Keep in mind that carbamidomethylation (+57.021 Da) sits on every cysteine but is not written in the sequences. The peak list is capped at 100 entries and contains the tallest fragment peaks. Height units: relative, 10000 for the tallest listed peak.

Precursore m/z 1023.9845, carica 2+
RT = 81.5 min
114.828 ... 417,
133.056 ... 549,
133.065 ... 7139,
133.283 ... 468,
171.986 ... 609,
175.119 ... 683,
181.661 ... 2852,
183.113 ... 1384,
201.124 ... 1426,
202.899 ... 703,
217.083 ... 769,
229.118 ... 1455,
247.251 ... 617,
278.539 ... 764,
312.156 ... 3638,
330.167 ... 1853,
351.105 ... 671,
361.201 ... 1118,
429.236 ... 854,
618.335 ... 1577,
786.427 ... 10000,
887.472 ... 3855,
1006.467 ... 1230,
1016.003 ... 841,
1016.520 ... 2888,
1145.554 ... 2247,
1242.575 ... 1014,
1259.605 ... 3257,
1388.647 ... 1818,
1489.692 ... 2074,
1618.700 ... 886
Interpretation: LSEVETENEETPAGSLWR
Confidence: confident
Mass error: +0.1 ppm
Explained intensity: 70%
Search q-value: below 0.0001
Protein's organism: Mycobacterium tuberculosis
Precursor neutral mass: 2045.954 Da
Fragment matches: 175.119 -> y1 | 183.113 -> b2-H2O | 201.124 -> b2 | 217.083 -> int. SE | 229.118 -> int. EV | 312.156 -> b3-H2O | 330.167 -> b3 | 361.201 -> y2 | 429.236 -> b4 | 618.335 -> y5 | 786.427 -> y7 | 887.472 -> y8 | 1016.520 -> y9 | 1145.554 -> y10 | 1242.575 -> y11-NH3 | 1259.605 -> y11 | 1388.647 -> y12 | 1489.692 -> y13

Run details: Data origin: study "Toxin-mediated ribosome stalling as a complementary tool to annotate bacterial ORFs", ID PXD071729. The sample analysed here came from Mycobacterium tuberculosis H37Rv. Digestion: trypsin. Source instrument: Orbitrap Eclipse.